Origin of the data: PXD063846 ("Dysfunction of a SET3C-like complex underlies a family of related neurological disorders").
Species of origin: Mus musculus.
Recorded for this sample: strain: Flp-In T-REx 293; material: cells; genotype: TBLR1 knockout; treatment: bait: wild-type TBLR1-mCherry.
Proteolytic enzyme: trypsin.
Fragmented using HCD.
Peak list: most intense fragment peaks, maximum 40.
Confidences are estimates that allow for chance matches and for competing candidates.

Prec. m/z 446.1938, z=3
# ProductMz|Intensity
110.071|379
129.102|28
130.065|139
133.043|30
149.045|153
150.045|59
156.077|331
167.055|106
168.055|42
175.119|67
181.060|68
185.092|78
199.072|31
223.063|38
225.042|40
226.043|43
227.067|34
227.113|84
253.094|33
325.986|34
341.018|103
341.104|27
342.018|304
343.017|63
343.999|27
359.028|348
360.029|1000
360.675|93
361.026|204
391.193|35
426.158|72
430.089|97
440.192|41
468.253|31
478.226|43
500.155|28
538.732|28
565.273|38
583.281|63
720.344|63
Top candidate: QDNC[+57.0215]VHDLQAH (99%)
Mods: carbamidomethylation on C4; Calculated monoisotopic mass: 1335.5626 Da; Mass error: -2.3 ppm; Matched intensity: 30%; Cleavages seen: 5 of 10; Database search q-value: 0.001; Protein: F-box-like/WD repeat-containing protein TBL1XR1 (Tbl1xr1, Q8BHJ5); Residues: 380-390; Organism: Mus musculus; Order not fixed by the main ion series: Q1-V5, L8-Q9
Labelled peaks: imm. H (110.07), imm. C(cam) (133.04), y(1) (156.08), b(2)-NH3 (227.07), y(2) (227.11), b(3)-NH3 (341.10), y(6)++ (360.68), b(7)-H2O++ (426.16), precursor-H2O+++ (440.19), y(4) (468.25), b(4)-H2O (500.16), y(9)-NH3++ (538.73), y(5)-H2O (565.27), y(5) (583.28), y(6) (720.34)